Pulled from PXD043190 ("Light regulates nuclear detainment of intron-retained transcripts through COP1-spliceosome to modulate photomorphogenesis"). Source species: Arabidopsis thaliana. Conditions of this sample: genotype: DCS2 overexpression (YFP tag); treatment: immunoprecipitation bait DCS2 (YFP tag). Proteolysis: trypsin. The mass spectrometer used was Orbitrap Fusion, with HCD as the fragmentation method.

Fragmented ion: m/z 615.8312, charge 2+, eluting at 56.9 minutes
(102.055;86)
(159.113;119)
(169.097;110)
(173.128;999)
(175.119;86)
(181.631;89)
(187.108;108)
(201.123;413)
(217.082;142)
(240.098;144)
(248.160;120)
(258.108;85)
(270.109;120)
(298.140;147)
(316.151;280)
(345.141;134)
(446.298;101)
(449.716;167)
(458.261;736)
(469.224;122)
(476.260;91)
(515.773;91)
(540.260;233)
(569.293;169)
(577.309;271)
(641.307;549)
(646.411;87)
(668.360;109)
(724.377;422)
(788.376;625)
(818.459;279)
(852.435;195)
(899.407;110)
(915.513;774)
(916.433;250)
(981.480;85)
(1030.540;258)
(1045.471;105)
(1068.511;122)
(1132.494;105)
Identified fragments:
248.160	y2+
446.298	y4+
646.411	y6+
818.459	y8+
915.513	y9+
458.261	y9++
1030.540	y10+
515.773	y10++
201.123	b2+
316.151	b3+
298.140	b3-H2O+
173.128	a2+
270.109	internal-DPG
569.293	internal-PGDSIV
First choice: SLDPGDSIVVTK 99%
Elemental formula: C53H91N13O20
Mass error: -2.0 ppm
Intensity explained: 49%
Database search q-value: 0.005